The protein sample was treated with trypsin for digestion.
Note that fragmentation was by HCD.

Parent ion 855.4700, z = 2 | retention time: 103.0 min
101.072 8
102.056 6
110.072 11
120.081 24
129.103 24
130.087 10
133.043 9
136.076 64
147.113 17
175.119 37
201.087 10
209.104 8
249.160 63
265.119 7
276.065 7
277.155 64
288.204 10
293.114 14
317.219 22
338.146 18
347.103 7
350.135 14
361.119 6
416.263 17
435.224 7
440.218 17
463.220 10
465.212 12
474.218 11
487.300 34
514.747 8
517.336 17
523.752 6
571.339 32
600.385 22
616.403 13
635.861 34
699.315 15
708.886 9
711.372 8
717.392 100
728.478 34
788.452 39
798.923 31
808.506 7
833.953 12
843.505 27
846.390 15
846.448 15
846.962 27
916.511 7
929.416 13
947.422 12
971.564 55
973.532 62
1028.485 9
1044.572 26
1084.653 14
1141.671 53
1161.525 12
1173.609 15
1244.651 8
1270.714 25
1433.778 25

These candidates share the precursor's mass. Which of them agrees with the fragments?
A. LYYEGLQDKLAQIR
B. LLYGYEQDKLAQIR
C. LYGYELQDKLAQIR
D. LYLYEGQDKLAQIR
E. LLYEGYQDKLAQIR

(A)
The number of matched b and y ions is 18 for A, 9 for B, 13 for C, 12 for D and 9 for E.

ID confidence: 99%
Ions assigned: y_1 at 175.119; y_2 at 288.204; y_3 at 416.263; y_4 at 487.300; y_5 at 600.385; y_6 at 728.478; y_7 at 843.505; y_8 at 971.564; y_9 at 1084.653; y_10 at 1141.671; y_10^2 at 571.339; y_11 at 1270.714; y_11^2 at 635.861; y_12 at 1433.778; y_12^2 at 717.392; y_13^2 at 798.923; b_2 at 277.155; b_3 at 440.218; a_2 at 249.160; int(YE-CO) at 265.119; int(YE) at 293.114; int(YEG) at 350.135; int(YEGL) at 463.220; Q immonium at 101.072; E immonium at 102.056; Y immonium at 136.076